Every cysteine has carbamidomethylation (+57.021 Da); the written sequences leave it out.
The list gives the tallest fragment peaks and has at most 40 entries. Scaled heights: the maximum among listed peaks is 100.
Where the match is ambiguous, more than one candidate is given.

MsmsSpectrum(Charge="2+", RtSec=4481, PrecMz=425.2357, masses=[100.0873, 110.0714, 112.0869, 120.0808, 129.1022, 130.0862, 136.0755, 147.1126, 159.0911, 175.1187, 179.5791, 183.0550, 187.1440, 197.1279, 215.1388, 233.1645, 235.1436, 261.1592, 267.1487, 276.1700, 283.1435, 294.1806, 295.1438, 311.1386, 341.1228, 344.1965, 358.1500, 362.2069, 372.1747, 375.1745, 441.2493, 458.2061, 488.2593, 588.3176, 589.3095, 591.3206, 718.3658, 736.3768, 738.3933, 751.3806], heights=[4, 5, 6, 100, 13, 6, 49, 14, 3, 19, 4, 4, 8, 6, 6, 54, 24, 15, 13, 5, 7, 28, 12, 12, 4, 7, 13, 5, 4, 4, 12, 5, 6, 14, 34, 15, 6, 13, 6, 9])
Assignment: LFTANQR
Estimated confidence: moderate, 80%
Competing matches: something else [very weak, 20%]
Measured neutral mass: 848.457 Da
Peaks accounted for: {"120.08": "imm. F", "233.16": "a_2", "589.31": "y_5", "175.12": "y_1", "261.16": "b_2", "736.38": "y_6", "344.20": "b_3-H2O", "112.09": "imm. R-NH3", "488.26": "y_4", "718.37": "y_6-H2O", "362.21": "b_3"}

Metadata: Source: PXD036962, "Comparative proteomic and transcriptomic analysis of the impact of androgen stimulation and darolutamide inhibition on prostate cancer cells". Derived from Homo sapiens. Experimental condition: strain: VCaP; material: prostate cancer cell line. Enzyme: trypsin. MS instrument: Q Exactive Plus | fragmentation: HCD.